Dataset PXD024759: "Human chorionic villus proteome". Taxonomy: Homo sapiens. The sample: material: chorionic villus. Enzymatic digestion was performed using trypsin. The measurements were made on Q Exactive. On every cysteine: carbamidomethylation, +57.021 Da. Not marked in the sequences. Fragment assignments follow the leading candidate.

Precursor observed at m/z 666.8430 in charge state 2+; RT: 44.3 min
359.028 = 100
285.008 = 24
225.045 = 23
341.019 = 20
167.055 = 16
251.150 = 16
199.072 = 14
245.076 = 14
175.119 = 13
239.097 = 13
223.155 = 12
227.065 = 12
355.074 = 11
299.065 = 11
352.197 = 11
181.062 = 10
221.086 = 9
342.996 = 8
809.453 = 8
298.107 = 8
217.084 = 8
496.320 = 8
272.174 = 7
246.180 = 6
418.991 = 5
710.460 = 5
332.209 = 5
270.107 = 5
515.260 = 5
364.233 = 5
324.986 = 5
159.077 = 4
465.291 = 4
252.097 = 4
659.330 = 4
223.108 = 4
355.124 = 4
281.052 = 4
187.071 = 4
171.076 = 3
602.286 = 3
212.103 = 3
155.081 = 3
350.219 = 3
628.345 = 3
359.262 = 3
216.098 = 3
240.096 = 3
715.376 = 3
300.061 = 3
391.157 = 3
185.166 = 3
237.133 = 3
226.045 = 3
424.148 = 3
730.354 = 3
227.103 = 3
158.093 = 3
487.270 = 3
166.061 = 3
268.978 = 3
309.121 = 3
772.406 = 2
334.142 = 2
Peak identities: y2 (246.180) | y3 (359.262) | y4 (496.320) | y6 (710.460) | b2 (245.076) | b2-H2O (227.065) | b3-H2O (298.107) | b4-H2O (355.124) | a2 (217.084)
Peptide matches:
  EDAGSYTLHIVK | 90%
Modifications: none | Theoretical neutral mass: 1331.6721 Da | Matched intensity: 13% | Bond coverage: 5 of 11 | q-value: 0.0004 | Source protein: Pregnancy-specific beta-1-glycoprotein 3 (PSG3, Q16557) | Protein's organism: Homo sapiens | Observed mass: 1331.671 Da | Residues the ladder does not order: E1-D2, A3-Y6, T7-L8, V11-K12